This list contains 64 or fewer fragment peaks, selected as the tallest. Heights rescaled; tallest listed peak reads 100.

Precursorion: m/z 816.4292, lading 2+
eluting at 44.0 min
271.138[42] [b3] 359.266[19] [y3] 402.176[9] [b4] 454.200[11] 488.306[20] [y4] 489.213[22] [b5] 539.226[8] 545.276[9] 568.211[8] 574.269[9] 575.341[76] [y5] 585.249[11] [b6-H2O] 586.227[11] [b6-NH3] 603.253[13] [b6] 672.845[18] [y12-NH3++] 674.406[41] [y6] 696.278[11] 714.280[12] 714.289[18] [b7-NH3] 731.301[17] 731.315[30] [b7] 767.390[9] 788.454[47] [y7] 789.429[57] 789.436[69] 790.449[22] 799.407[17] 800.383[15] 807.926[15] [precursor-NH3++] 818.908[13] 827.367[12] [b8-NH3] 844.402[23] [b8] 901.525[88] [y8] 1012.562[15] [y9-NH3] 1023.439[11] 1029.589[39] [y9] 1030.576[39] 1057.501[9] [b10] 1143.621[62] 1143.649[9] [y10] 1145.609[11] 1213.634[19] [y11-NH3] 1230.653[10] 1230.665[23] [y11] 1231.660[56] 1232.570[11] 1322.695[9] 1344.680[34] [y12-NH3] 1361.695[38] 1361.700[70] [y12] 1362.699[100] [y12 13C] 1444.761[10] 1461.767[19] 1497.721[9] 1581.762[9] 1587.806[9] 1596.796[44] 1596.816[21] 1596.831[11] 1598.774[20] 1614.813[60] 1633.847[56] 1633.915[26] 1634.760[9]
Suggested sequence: GNVMSNQINVSELVK
Confidence: very strong, 99%
Alternatives: none found
PTMs: none; Elemental formula: C68H118N20O24S; Theoretical neutral mass: 1630.8349 Da; Cleavages seen: 10 of 14; Taxon: Chryseobacterium nematophagum

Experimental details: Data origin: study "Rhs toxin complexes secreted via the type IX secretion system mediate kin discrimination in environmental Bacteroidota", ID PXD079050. The sample was prepared from Chryseobacterium nematophagum. Experimental condition: material: culture supernatant (secreted proteins); genotype: wild type; time: overnight culture; extract: TCA precipitation. Digestion enzyme: trypsin. Spectra were acquired on timsTOF HT.